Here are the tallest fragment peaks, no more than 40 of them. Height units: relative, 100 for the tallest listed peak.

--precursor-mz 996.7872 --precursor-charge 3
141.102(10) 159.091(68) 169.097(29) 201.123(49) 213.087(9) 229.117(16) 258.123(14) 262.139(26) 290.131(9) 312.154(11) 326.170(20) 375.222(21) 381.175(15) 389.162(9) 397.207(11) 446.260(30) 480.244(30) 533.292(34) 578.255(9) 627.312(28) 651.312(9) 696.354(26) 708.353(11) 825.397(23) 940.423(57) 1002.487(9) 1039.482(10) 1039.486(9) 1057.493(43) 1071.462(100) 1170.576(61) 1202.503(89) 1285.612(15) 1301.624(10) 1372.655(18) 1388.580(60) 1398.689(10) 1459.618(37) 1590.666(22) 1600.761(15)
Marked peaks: y9 = 1071.46, y10 = 1202.50, imm. W = 159.09, y11 = 1388.58, y8 = 940.42, a2 = 201.12, y12 = 1459.62, y5 = 533.29, y4 = 446.26, int. PAPDV = 480.24, int. PA = 169.10, int. PAPDVF = 627.31, y2 = 262.14, y6 = 696.35, y7 = 825.40, y13 = 1590.67, y3 = 375.22, b3 = 326.17, b2 = 229.12, b15 = 1600.76, b12 = 1285.61, int. PAPD = 381.18, int. AW = 258.12, int. PDV = 312.15, b4 = 397.21, b7 = 708.35, b13 = 1398.69, int. PA-CO = 141.10, int. MAW = 389.16, int. PD = 213.09
ID: DIPAPDVFTNSQIMAWMMDEYSALDK
Confidence: 99%
Modified residues: none
Formula: C132H198N30O43S3
Theoretical neutral mass: 2987.3391 Da
Explained intensity: 83%
Organism: Staphylococcus aureus
Measured neutral mass: 2987.340 Da
Stretches of unproven order: D1-I2, P5-V7, F8-Q12, D25-K26

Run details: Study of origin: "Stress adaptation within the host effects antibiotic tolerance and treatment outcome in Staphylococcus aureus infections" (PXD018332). The sample under study is from Staphylococcus aureus. Sample details: extract: insoluble protein fraction, trypsin digest. Digestion enzyme: trypsin. MS instrument: Q Exactive.